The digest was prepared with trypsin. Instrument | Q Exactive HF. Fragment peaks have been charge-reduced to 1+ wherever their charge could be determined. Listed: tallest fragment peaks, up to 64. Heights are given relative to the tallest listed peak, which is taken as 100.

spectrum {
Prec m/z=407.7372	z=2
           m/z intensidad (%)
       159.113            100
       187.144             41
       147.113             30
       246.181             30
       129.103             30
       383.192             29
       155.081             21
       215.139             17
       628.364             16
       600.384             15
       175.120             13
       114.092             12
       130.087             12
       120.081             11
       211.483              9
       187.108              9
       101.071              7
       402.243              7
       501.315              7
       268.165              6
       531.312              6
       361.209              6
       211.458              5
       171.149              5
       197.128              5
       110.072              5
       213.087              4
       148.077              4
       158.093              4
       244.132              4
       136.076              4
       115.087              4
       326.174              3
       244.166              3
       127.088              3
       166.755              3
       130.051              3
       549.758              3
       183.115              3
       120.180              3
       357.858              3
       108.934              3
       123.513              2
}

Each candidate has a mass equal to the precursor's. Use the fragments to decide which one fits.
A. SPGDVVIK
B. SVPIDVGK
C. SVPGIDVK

SVPGIDVK, choice C. How many b and y ions does each candidate match? 1 for A, 4 for B and 6 for C.

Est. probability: 98%
Assignments:
  127.088 int. PG-CO
  129.103 y1-H2O
  130.087 y1-NH3
  147.113 y1
  155.081 int. PG
  159.113 a2
  187.108 b2
  197.128 int. VP
  246.181 y2
  268.165 int. PGI
  361.209 y3
  383.192 int. PGID
  531.312 y5
  628.364 y6